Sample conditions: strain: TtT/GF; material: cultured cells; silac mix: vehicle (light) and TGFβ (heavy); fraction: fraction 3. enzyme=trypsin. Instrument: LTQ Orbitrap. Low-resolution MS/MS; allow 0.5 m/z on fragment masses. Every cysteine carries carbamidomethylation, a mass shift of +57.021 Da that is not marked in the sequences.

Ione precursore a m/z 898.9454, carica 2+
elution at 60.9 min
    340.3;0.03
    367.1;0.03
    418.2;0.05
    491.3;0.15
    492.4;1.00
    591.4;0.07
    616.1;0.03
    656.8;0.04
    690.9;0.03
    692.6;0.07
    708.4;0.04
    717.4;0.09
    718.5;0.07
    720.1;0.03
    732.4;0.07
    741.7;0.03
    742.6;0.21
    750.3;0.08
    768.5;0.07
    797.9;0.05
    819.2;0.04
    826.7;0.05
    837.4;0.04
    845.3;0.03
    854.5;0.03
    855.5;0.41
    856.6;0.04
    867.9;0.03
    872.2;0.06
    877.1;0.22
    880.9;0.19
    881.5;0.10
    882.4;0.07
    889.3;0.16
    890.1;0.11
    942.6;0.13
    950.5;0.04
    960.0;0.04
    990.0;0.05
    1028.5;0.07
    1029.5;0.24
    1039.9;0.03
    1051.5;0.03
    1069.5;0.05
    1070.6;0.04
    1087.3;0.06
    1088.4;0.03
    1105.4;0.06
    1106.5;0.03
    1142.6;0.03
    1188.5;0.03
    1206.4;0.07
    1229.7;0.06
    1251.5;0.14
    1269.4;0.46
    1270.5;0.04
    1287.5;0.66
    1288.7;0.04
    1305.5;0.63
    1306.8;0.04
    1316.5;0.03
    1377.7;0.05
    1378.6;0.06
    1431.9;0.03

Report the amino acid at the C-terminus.
The residue is lysine (K).

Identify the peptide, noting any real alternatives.
1. TTYDSSLSSYTVPLEK(+6) (confidence 99%)

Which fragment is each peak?
492.4 y4, 591.4 y5, 692.6 y6, 855.5 y7, 942.6 y8, 1029.5 y9, 1142.6 y10, 1229.7 y11, 1431.9 y13, 768.5 b7, 1105.4 b10, 1206.4 b11, 1305.5 b12, 750.3 b7-H2O, 1188.5 b11-H2O, 1287.5 b12-H2O, 856.6 y7 iso1, 1106.5 b10 iso1, 1288.7 b12-H2O iso1

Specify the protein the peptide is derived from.
Ataxin-2-like protein (Atxn2l, Q7TQH0), residues 266 to 281.

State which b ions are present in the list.
b7, b10, b11 and b12.

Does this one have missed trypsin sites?
There are none.